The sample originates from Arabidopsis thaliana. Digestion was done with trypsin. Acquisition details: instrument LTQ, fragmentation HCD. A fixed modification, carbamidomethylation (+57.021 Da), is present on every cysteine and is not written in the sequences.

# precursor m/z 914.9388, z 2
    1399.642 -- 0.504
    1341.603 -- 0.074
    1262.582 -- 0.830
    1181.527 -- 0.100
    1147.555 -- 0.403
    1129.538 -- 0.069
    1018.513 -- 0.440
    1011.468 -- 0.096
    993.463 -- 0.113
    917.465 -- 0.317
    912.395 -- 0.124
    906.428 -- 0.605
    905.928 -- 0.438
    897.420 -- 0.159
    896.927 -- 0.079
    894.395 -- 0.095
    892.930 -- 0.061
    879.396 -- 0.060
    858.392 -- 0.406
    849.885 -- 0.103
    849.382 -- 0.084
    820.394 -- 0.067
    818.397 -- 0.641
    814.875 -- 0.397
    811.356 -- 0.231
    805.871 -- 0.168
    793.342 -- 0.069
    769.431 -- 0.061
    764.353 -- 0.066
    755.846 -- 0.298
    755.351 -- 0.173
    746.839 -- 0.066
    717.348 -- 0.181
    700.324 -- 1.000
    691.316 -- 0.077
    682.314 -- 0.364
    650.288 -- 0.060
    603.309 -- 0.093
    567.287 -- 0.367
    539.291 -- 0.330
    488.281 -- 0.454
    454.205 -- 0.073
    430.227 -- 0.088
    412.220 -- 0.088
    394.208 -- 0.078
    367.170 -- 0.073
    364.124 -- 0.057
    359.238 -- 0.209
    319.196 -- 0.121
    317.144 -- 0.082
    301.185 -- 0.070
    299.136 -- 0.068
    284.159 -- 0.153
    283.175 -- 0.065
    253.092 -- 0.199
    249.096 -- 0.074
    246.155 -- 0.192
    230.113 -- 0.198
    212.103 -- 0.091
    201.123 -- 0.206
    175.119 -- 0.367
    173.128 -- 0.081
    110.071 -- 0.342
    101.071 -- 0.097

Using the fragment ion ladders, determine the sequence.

A precursor at m/z 914.9388 with charge 2+ means a neutral mass of 1827.863 Da.

Beginning at water plus a proton (19.018), read the y ions from the C-terminus:
y1 175.119: +156.101 = R
y2 246.155: +71.036 = A
y3 359.238: +113.083 = L/I
y4 488.281: +129.043 = E
y5 603.309: +115.028 = D
y6 717.348: +114.039 = N
y7 818.397: +101.049 = T
y8 917.465: +99.068 = V
y9 1018.513: +101.048 = T
y10 1147.555: +129.042 = E
y11 1262.582: +115.027 = D
y12 1399.642: +137.060 = H
Whole peptide (MH+) minus the last y ion: 429.23 = residues not identified by this step

Starting from a proton (1.007), the b series reads from the N-terminus:
b2 201.123: +200.116 = possibly L/I + S, or T + V
b4 430.227: +229.104 = possibly Q + T
b5 567.287: +137.060 = H
b6 682.314: +115.027 = D
b7 811.356: +129.042 = E
b8 912.395: +101.039 = T
b9 1011.468: +99.073 = V

Sequence with mass gaps: [200.116][229.104]HDETVTNDELAR. Any L could be I.

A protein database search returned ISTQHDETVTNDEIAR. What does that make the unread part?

200.116: IS, 200.116 by calculation
229.104: TQ, 229.106 by calculation
Total: 1827.860 Da calculated, 1827.863 Da from the precursor.

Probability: 99%
Fragment ions:
- y12 2+, 700.324
- y11, 1262.582
- y7, 818.397
- prec-NH3 2+, 906.428
- y12, 1399.642
- y4, 488.281
- y9, 1018.513
- prec-H2O 2+, 905.928
- y15 2+, 858.392
- y10, 1147.555
- y14 2+, 814.875
- y1, 175.119
- b5, 567.287
- b6, 682.314
- immonium H, 110.071
- a5, 539.291
- y8, 917.465
- y13-NH3 2+, 755.846
- b7, 811.356
- y3, 359.238
- b2, 201.123
- internal-HD, 253.092
- internal-TQ, 230.113
- y2, 246.155
- y6, 717.348
- y13-H2O 2+, 755.351
- y14-H2O 2+, 805.871
- b3-H2O, 284.159
- b8, 912.395
- b9-H2O, 993.463
- y15-NH3 2+, 849.885
- immonium Q, 101.071
- b9, 1011.468
- b8-H2O, 894.395
- y5, 603.309
- internal-TQ-H2O, 212.103
- b4-H2O, 412.220
- b4, 430.227
- y15-H2O 2+, 849.382
- internal-STQ, 317.144
- a2, 173.128
- y12-H2O 2+, 691.316
- internal-TQH, 367.170
- internal-STQH, 454.205
- b7-H2O, 793.342
- y10-H2O, 1129.538
- internal-STQ-H2O, 299.136
- y13 2+, 764.353